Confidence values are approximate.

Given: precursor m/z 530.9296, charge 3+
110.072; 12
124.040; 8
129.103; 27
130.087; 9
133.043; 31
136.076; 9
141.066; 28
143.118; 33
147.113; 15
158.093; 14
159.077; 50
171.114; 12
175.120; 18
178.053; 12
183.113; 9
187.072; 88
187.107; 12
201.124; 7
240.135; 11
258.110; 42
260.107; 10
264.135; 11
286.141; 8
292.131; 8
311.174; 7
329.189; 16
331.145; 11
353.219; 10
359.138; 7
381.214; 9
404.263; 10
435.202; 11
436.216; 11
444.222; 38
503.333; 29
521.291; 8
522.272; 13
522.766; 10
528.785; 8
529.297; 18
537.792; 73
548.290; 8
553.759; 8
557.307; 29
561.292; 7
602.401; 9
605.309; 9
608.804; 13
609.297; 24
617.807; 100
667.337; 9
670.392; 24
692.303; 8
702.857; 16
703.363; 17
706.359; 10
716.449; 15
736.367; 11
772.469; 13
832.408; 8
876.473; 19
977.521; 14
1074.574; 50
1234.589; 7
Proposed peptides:
- GEAVC(+57.02)PTC(+57.02)NVVTRK: confident, 99%
Modified residues: carbamidomethylation on C5 and carbamidomethylation on C8; Molecular formula: C64H111N21O22S2; Intensity explained: 63%; Bond coverage: 11 of 13; From protein: Zinc finger protein 512B (ZNF512B, Q96KM6); Organism: Homo sapiens; Neutral mass: 1589.767 Da
Annotated peaks: 129.103 [y1-H2O]; 130.087 [y1-NH3]; 133.043 [immonium C(cam)]; 143.118 [int(AV-CO)]; 147.113 [y1]; 159.077 [a2]; 171.114 [int(AV)]; 183.113 [int(VT-H2O)]; 187.072 [b2]; 201.124 [int(VT)]; 258.110 [b3]; 260.107 [int(VC(+57.02))]; 331.145 [int(AVC(+57.02))]; 359.138 [int(C(+57.02)PT)]; 404.263 [y3]; 503.333 [y4]; 528.785 [y9-H2O(2+)]; 537.792 [y9(2+)]; 602.401 [y5]; 608.804 [y10-H2O(2+)]; 609.297 [y10-NH3(2+)]; 617.807 [y10(2+)]; 667.337 [y11(2+)]; 702.857 [y12(2+)]; 703.363 [y12(2+) isotope]; 716.449 [y6]; 876.473 [y7]; 977.521 [y8]; 1074.574 [y9]

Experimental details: Species of origin: Homo sapiens. Recorded for this sample: treatment: SP1 motif DNA; method: label-free; reduction/alkylation: DTT and iodoacetamide. Cleavage enzyme: trypsin. Precursor fragmentation: HCD.